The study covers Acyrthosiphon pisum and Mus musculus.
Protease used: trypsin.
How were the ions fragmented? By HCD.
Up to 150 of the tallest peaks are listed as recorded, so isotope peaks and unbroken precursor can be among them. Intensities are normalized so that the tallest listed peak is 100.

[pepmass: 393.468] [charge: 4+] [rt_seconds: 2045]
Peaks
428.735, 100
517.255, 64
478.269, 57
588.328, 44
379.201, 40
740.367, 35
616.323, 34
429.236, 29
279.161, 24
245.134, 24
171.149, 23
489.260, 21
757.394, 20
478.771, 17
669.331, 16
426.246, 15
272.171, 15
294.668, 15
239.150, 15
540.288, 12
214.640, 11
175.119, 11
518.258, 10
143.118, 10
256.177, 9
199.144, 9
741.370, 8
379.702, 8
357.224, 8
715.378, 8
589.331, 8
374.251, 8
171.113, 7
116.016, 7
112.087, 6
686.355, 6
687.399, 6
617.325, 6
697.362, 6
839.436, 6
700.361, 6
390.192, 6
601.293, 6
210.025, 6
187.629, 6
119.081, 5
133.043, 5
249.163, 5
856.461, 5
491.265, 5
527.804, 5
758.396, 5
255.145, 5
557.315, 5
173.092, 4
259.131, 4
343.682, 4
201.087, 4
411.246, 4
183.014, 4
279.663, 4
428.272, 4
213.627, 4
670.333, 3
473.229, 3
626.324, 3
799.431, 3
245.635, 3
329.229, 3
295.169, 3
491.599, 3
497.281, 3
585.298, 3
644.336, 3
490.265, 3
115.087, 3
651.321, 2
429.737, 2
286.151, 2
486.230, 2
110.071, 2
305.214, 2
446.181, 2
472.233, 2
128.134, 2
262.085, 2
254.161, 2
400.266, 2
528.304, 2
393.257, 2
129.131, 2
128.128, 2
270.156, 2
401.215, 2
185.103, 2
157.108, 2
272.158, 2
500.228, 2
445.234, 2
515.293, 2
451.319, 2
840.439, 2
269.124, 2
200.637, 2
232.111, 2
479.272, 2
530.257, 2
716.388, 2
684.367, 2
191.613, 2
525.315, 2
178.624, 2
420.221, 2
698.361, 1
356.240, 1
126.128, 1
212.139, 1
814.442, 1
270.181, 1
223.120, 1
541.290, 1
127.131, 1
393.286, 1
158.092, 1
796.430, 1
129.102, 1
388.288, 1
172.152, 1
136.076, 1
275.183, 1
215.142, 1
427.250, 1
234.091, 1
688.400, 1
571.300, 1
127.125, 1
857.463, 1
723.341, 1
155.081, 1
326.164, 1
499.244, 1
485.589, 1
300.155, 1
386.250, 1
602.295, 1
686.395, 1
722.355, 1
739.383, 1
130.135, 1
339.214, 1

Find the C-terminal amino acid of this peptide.
Arginine (R).

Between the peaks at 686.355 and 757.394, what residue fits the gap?
Peak-to-peak difference 71.039; matches alanine (A), residue mass 71.037.

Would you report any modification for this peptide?
Yes, modified as follows: carbamidomethylation on C4.

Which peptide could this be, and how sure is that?
VRTC(+57.02)VVVAEERPR, 99%

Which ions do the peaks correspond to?
428.735: y7^2, 517.255: b4, 478.269: y8^2, 588.328: a5, 379.201: y6^2, 740.367: y6-17, 616.323: b5, 429.236: y7^2 isotope, 279.161: y4^2, 171.149: internal VV-28, 489.260: a4, 757.394: y6, 478.771: y8^2 isotope, 669.331: y5-17, 272.171: y2, 239.150: b2-17, 540.288: y4-17, 214.640: y3^2, 175.119: y1, 518.258: b4 isotope, 143.118: internal VA-28, 256.177: b2, 199.144: internal VV, 741.370: y6-17 isotope, 379.702: y6^2 isotope, 357.224: b3, 589.331: a5 isotope, 171.113: internal VA, 112.087: imm(R-17), 686.355: y5, 617.325: b5 isotope, 839.436: y7-17, 133.043: imm(C(cam)), 856.461: y7, 491.265: y12^3, 527.804: y9^2, 758.396: y6 isotope, 255.145: y2-17, 557.315: y4, 173.092: internal AE-28, 259.131: b4^2, 343.682: y5^2, 201.087: internal AE, 411.246: y3-17, 279.663: y4^2 isotope, 428.272: y3, 670.333: y5-17 isotope, 329.229: a3, 491.599: y12^3 isotope, 490.265: a4 isotope, 429.737: y7^2 2nd isotope, 286.151: internal ER, 486.230: internal AEER, 128.134: reporter, 262.085: internal TC(+57.02), 254.161: y2-18, 528.304: y9^2 isotope, 129.131: reporter, 128.128: reporter, 270.156: y4-18^2, 157.108: y1-18, 500.228: b4-17, 840.439: y7-17 isotope, 479.272: y8^2 2nd isotope, 420.221: y7-17^2, 126.128: reporter, 270.181: internal VVA, 541.290: y4-17 isotope, 127.131: reporter, 158.092: y1-17, 172.152: internal VV-28 isotope, 215.142: y3^2 isotope, 234.091: internal TC(+57.02)-28, 127.125: reporter, 857.463: y7 isotope, 499.244: b4-18, 300.155: b5-17^2, 739.383: y6-18, 130.135: reporter, 339.214: b3-18